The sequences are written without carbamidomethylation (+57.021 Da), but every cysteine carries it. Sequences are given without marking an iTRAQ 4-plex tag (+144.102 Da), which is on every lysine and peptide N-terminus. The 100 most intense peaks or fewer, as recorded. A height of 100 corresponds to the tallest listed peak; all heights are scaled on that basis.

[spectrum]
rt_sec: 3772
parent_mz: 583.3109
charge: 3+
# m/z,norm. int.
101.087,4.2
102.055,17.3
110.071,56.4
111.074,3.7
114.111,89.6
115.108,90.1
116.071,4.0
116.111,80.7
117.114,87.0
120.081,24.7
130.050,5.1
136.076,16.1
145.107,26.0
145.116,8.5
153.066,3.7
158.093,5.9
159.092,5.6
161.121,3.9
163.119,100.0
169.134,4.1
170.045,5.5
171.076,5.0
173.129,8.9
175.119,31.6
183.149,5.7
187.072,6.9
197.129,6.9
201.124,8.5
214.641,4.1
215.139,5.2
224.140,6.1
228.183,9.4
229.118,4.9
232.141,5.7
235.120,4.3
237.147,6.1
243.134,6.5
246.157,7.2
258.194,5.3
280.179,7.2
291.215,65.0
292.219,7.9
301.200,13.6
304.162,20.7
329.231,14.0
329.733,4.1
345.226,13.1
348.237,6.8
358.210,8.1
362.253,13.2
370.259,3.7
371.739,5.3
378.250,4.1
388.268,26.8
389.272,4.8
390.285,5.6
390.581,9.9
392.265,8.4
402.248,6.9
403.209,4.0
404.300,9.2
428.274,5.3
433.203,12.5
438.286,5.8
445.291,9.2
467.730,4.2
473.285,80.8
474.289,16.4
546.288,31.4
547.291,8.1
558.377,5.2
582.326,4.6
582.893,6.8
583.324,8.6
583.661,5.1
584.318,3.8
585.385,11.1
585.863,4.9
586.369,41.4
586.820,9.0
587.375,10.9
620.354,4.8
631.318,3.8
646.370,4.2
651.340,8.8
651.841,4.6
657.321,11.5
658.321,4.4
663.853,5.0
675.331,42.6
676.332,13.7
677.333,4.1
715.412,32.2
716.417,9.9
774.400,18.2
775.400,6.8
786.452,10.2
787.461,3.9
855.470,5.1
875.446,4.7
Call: TVQIEASTVEIEER - confident
PTMs: only the fixed ones
Elemental formula: C71[13C]3H126N19[15N]O28
Share of listed intensity explained: 56%
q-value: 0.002
Protein: Septin-2 (SEPTIN2, Q15019)
Position in protein: 78-91
Fragment annotation: 102.055 [immonium E], 114.111 [reporter ion], 115.108 [reporter ion], 116.111 [reporter ion], 117.114 [reporter ion], 145.107 [whole tag], 158.093 [y1-17], 175.119 [y1], 246.157 [b1], 304.162 [y2], 345.226 [b2], 433.203 [y3], 445.291 [a3], 473.285 [b3], 474.289 [b3 isotope], 546.288 [y4], 547.291 [y4 isotope], 558.377 [a4], 586.369 [b4], 587.375 [b4 isotope], 657.321 [y5-18], 658.321 [y5-18 isotope], 675.331 [y5], 676.332 [y5 isotope], 677.333 [y5 2nd isotope], 715.412 [b5], 716.417 [b5 isotope], 774.400 [y6], 775.400 [y6 isotope], 786.452 [b6], 787.461 [b6 isotope], 855.470 [b7-18], 875.446 [y7]

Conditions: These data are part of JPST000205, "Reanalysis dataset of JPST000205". Source species: Homo sapiens. Conditions of this sample: strain: HCT116; material: cells; health: colorectal cancer; itraq mix: metastatic clone (116, 117) vs non-metastatic parent clone (114, 115). Protease: trypsin. Run on LTQ Orbitrap Velos.